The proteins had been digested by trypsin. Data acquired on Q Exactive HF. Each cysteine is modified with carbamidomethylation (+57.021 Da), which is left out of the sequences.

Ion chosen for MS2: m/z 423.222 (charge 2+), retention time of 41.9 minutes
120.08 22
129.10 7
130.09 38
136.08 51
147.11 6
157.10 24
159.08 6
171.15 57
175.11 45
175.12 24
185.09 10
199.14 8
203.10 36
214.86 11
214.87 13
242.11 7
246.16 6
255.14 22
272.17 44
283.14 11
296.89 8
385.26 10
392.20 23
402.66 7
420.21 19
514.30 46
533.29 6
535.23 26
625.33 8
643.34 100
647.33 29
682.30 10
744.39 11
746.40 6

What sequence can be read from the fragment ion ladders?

The 2+ precursor at m/z 423.222 corresponds to a neutral mass of 844.429 Da.

y series, read from the C-terminus, beginning at water plus a proton (19.018):
y1 175.12: +156.10 = R
y2 272.17: +97.05 = P
y3 385.26: +113.09 = L/I
y4 514.30: +129.04 = maybe E
y5 643.34: +129.04 = E
y6 744.39: +101.05 = T
From the end of the y ladder to the whole peptide (MH+): 101.05 = T

Result: TTE<gap 129.04>LPR, incomplete where a mass is shown. Any L could be I.

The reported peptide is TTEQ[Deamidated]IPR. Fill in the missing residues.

Q[Deamidated] weighs 129.043, for the gap of 129.04.
The whole peptide comes to 844.429 Da, against 844.429 measured.

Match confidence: 99%
What each peak is:
y1	175.12
y2	272.17
y3	385.26
y4	514.30
y5	643.34
y6	744.39
b2	203.10
y2-NH3	255.14
y5-H2O	625.33
b2-H2O	185.09
a2	175.11